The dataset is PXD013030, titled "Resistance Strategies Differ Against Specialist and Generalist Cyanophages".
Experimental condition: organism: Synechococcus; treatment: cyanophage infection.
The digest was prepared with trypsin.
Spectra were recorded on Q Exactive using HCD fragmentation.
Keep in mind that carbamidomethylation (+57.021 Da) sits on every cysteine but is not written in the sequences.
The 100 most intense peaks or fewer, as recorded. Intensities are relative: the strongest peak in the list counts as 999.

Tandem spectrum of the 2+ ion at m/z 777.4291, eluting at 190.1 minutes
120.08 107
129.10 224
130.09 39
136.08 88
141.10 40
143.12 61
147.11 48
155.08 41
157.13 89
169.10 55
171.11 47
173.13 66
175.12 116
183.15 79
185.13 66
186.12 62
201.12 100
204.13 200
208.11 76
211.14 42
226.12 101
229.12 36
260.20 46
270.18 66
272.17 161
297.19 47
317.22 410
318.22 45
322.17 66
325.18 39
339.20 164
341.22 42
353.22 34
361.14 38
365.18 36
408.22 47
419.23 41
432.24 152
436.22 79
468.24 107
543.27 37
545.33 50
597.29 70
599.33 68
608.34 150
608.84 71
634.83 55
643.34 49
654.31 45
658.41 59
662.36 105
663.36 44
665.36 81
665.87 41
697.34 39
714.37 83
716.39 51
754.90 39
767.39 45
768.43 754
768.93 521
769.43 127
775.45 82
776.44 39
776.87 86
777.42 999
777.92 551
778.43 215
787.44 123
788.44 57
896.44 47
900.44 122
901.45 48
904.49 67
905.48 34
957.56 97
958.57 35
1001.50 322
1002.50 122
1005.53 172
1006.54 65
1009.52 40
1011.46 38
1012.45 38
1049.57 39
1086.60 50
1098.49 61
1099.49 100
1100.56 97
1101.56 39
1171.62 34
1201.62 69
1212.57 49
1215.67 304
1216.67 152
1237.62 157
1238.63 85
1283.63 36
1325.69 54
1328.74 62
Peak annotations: 175.12 [y1]; 272.17 [y2]; 662.36 [y6]; 775.45 [y7]; 904.49 [y8]; 1005.53 [y9]; 1215.67 [y11]; 608.34 [y11++]; 1328.74 [y12]; 226.12 [b2]; 339.20 [b3]; 599.33 [y11-H2O++]; 208.11 [b2-H2O]; 322.17 [b3-NH3]; 419.23 [b4-NH3]; 768.43 [parent-H2O++]; 136.08 [imm(Y)]; 608.84 [y11++ iso1]; 663.36 [y6 iso1]; 768.93 [parent-H2O++ iso1]; 769.43 [parent-H2O++ iso2]; 776.44 [y7 iso1]; 1006.54 [y9 iso1]; 1216.67 [y11 iso1]
Rank 1: QPIPLTELGYAVPR
Conf.: 90%
Modified residues: none | Calculated mass: 1552.8613 Da | Mass error: -11.4 ppm | Matched intensity: 33% | Bond coverage: 8 of 13 | Observed mass: 1552.844 Da | Order not shown by the fragments: Q1-P2, P4-L5, G9-V12